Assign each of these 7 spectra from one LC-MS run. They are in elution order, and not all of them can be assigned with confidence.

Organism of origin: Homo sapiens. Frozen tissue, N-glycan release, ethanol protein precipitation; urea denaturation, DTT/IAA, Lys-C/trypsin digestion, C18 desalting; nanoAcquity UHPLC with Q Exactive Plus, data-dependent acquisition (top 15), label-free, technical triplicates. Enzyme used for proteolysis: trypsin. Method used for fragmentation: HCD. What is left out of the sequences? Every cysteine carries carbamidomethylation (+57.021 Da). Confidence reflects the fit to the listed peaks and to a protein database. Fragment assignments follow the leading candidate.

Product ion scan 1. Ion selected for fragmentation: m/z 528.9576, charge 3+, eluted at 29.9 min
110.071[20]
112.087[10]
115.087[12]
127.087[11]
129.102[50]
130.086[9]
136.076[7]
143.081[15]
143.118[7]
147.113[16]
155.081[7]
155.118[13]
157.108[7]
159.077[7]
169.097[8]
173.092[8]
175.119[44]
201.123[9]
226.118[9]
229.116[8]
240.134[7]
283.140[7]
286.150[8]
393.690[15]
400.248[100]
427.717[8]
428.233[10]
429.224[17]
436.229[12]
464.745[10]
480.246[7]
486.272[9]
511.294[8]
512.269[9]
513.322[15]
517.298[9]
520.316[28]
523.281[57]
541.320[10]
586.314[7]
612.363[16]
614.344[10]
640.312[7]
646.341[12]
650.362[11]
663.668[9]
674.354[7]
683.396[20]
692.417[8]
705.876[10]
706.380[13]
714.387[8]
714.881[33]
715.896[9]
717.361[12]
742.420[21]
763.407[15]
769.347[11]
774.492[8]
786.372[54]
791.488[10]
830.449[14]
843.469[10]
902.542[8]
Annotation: 112.087 [imm R-NH3], 115.087 [int AA-CO], 143.081 [int AA], 157.108 [y1-H2O], 175.119 [y1], 286.150 [b2], 393.690 [b7 2+], 400.248 [y7 2+], 428.233 [y3-NH3], 486.272 [y9 2+], 523.281 [precursor-NH3 3+], 541.320 [y4-NH3], 586.314 [y11 2+], 612.363 [y5-NH3], 650.362 [y12 2+], 683.396 [y6-NH3], 705.876 [b13 2+], 706.380 [b13 2+ iso1], 714.881 [y13 2+], 769.347 [b7-NH3], 786.372 [b7]
Suggested sequence: REKAEGDVAALNRR
Assignment confidence: good, 90%
Modifications: none
Measured neutral mass: 1583.851 Da
Stretches of unproven order: A4-E5, G6-D7, V8-R13

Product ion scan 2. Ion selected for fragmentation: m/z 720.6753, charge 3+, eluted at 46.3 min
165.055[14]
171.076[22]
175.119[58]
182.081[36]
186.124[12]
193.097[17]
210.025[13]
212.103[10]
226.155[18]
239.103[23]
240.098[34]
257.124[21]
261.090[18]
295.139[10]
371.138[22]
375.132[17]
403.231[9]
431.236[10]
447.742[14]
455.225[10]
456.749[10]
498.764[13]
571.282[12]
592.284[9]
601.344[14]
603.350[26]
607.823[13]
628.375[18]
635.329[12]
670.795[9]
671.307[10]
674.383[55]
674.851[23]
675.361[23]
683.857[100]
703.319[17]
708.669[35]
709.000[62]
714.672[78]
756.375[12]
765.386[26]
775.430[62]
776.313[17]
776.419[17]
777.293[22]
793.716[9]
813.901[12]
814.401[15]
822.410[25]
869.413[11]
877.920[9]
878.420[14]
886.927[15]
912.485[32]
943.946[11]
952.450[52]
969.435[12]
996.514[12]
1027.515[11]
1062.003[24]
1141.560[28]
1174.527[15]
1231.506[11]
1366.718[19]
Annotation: 175.119 [y1], 226.155 [int PK], 240.098 [b2-NH3], 257.124 [b2], 261.090 [int ME], 371.138 [b3-NH3], 375.132 [int MEN], 403.231 [y3], 447.742 [y8-H2O 2+], 455.225 [int PKNN[+0.9840]], 456.749 [y8 2+], 571.282 [y10 2+], 592.284 [int PKNN[+0.9840]H], 603.350 [y5], 635.329 [y11 2+], 674.383 [y6], 674.851 [y12-H2O 2+], 683.857 [y12 2+], 714.672 [precursor-H2O 3+], 756.375 [y13-H2O 2+], 765.386 [y13 2+], 775.430 [y7], 777.293 [b6-NH3], 813.901 [y14-NH3 2+], 814.401 [y14-NH3 2+ iso1], 822.410 [y14 2+], 877.920 [y15-H2O 2+], 878.420 [y15-NH3 2+], 886.927 [y15 2+], 912.485 [y8], 943.946 [y16-NH3 2+], 952.450 [y16 2+], 1027.515 [y9], 1141.560 [y10], 1231.506 [b10-NH3], 1366.718 [y12]
Suggested sequence: QQMENYPKNN[+0.9840]HTASILDR
Assignment confidence: good, 95%
Other possibilities: QQMENYPKN[+0.9840]NHTASILDR [speculative, 5%]
These differ only in where the modification sits.
Modifications: deamidation on N10
Measured neutral mass: 2159.004 Da
Stretches of unproven order: S14-I15, L16-D17

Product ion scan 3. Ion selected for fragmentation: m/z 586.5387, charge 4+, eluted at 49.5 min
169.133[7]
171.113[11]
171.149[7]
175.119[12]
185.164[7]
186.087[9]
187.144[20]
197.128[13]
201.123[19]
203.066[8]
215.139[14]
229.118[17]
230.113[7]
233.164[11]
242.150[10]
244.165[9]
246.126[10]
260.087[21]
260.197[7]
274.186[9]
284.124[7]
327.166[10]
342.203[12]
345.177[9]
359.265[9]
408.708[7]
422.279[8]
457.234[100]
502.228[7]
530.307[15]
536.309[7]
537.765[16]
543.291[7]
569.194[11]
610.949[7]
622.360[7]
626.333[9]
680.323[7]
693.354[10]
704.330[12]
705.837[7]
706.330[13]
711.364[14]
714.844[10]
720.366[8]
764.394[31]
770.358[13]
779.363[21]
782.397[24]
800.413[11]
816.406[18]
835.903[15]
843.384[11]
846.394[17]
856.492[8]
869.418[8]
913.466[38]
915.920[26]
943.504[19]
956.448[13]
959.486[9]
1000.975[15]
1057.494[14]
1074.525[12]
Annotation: 187.144 [a2], 197.128 [b2-H2O], 215.139 [b2], 327.166 [int N[+0.9840]KT-H2O], 345.177 [int N[+0.9840]KT], 422.279 [y3], 610.949 [y15 3+], 622.360 [y5], 705.837 [y12-H2O 2+], 706.330 [y12-NH3 2+], 714.844 [y12 2+], 770.358 [y13-H2O 2+], 779.363 [y13 2+], 835.903 [y14 2+], 869.418 [y7], 915.920 [y15 2+], 956.448 [y8], 1000.975 [y17 2+], 1057.494 [y9]
Suggested sequence: LTQGICLEQN[+0.9840]KTSSCAEFKK
Assignment confidence: fair, 65%
Other possibilities: LTQGICLEQ[+0.9840]NKTSSCAEFKK [speculative, 30%]
These differ only in where the modification sits.
Measured neutral mass: 2342.126 Da

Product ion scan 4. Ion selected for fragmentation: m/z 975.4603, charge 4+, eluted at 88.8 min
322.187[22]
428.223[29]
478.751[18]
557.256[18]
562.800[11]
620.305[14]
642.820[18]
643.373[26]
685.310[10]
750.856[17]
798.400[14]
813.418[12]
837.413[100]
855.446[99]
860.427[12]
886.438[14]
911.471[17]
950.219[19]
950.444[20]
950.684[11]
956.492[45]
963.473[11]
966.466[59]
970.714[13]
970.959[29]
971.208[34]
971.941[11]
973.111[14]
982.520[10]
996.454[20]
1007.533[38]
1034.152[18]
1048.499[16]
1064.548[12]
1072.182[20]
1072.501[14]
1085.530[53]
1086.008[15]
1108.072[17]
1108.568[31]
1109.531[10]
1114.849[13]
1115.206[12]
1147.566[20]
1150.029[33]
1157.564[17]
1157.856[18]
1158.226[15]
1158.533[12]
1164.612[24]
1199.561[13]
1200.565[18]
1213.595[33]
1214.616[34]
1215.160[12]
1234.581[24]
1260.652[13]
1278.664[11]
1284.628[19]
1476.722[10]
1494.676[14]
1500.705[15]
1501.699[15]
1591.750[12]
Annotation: 322.187 [y2], 428.223 [y7 2+], 478.751 [y8 2+], 557.256 [b5], 642.820 [y11 2+], 643.373 [y5], 685.310 [b6], 750.856 [y13 2+], 798.400 [b7], 855.446 [y7], 956.492 [y8], 963.473 [b19 2+], 970.714 [precursor-H2O 4+], 970.959 [precursor-NH3 4+], 971.208 [precursor-NH3 4+ iso1], 982.520 [b9], 996.454 [y28 3+], 1034.152 [y29 3+], 1085.530 [y9], 1150.029 [b22 2+], 1199.561 [b23 2+], 1213.595 [y10], 1284.628 [y11], 1500.705 [y13], 1501.699 [y13 iso1]
Suggested sequence: TPTQEQLLAAAMAAARGEDEDEVSEAQETPDHAIFR with an M+1 precursor
Assignment confidence: good, 90%
Modifications: none
Measured neutral mass: 3897.812 Da (M+1 peak)
Stretches of unproven order: T1-E5, A10-D19, E20-E22, S24-E25, P30-D31, H32-I34, F35-R36

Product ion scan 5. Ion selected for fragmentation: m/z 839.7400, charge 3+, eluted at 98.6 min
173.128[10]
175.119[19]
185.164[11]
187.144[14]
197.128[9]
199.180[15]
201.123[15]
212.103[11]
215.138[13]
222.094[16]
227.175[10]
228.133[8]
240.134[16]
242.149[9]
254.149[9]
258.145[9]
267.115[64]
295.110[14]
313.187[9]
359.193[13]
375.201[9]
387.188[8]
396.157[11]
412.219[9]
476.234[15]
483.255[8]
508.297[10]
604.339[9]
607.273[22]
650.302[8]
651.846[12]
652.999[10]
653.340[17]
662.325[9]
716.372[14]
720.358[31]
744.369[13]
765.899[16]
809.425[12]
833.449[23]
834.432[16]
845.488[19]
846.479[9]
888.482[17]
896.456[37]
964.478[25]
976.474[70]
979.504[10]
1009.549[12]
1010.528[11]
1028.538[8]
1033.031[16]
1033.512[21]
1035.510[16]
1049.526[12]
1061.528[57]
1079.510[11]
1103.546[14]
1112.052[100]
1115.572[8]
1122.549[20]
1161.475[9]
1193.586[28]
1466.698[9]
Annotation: 173.128 [int LS-CO], 175.119 [y1], 187.144 [int LT-CO], 197.128 [int LT-H2O], 201.123 [int LS], 215.138 [int LT], 242.149 [int QL], 267.115 [a2], 295.110 [b2], 396.157 [b3], 604.339 [y5], 651.846 [y10 2+], 716.372 [y11 2+], 765.899 [y12 2+], 845.488 [y7], 896.456 [y14 2+], 976.474 [y15 2+], 1033.031 [y16 2+], 1061.528 [y17 2+], 1103.546 [y18-NH3 2+], 1112.052 [y18 2+], 1193.586 [y19 2+]
Suggested sequence: MYTGLCNFVERWDQLTLSQR
Assignment confidence: firm, 99%
Modifications: only the fixed ones
Measured neutral mass: 2516.198 Da
Stretches of unproven order: N7-F8, R11-D13, Q14-L15, T16-Q19

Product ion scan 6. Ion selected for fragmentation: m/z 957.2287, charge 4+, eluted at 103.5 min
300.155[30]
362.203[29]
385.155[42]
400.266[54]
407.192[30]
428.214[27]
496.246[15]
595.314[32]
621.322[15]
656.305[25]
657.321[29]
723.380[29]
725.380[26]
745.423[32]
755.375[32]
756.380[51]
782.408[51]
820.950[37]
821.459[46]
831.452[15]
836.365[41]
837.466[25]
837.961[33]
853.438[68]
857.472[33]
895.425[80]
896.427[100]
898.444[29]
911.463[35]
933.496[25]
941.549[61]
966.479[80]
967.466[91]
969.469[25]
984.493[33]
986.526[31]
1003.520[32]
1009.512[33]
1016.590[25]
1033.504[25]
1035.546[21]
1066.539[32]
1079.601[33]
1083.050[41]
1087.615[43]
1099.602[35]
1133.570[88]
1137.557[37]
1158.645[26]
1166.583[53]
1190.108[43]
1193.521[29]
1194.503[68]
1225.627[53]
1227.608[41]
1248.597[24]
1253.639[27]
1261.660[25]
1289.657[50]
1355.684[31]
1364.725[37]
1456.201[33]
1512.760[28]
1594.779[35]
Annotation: 400.266 [y3], 428.214 [b4], 621.322 [b6-NH3], 857.472 [y7], 984.493 [b9-NH3], 986.526 [y8], 1083.050 [y19 2+], 1099.602 [y9], 1133.570 [y20 2+], 1190.108 [y21 2+], 1225.627 [y22 2+], 1289.657 [y24 2+], 1456.201 [y27 2+], 1512.760 [y28 2+]
Suggested sequence: VVDNPIYLSDMGAALTGAESHELQDVLEETNIPKR with an M+1 precursor
Assignment confidence: fair, 70%
Other possibilities: VVDN[+0.9840]PIYLSDMGAALTGAESHELQDVLEETNIPKR [speculative, 20%]
Either deamidation, or the instrument picked a heavier isotope.
Measured neutral mass: 3824.886 Da (M+1 peak)

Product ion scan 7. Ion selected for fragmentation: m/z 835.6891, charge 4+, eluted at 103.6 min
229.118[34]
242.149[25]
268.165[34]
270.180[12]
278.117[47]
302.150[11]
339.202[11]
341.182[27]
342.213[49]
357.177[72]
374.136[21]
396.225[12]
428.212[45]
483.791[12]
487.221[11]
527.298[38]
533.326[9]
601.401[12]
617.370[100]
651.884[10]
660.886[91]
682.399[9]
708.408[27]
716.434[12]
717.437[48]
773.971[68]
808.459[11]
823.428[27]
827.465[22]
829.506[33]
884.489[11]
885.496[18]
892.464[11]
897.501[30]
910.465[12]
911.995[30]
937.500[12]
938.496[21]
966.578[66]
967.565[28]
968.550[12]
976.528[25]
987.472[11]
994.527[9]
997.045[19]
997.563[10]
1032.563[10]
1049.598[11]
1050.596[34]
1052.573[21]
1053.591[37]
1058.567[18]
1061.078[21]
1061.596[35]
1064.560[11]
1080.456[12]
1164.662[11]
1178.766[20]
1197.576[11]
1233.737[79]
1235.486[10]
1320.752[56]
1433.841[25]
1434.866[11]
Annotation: 229.118 [b2], 242.149 [int LQ], 268.165 [int PLG], 339.202 [int APLG], 357.177 [b3], 396.225 [int PLGQ], 428.212 [b4], 483.791 [y8 2+], 533.326 [y9 2+], 601.401 [y5], 617.370 [y11 2+], 651.884 [y12-H2O 2+], 660.886 [y12 2+], 708.408 [y13-H2O 2+], 716.434 [y6], 717.437 [y13 2+], 773.971 [y14 2+], 823.428 [b8], 829.506 [y7], 892.464 [b9-H2O], 910.465 [b9], 966.578 [y8], 1233.737 [y11], 1320.752 [y12], 1433.841 [y13]
Suggested sequence: DLQAPLGQSFSCSNSSIILSPAVHLDLLSLR with an M+1 precursor
Assignment confidence: tentative, 55%
Other possibilities: DLQAPLGQSFSCSN[+0.9840]SSIILSPAVHLDLLSLR [speculative, 35%]
Either deamidation, or the instrument picked a heavier isotope.
Measured neutral mass: 3338.727 Da (M+1 peak)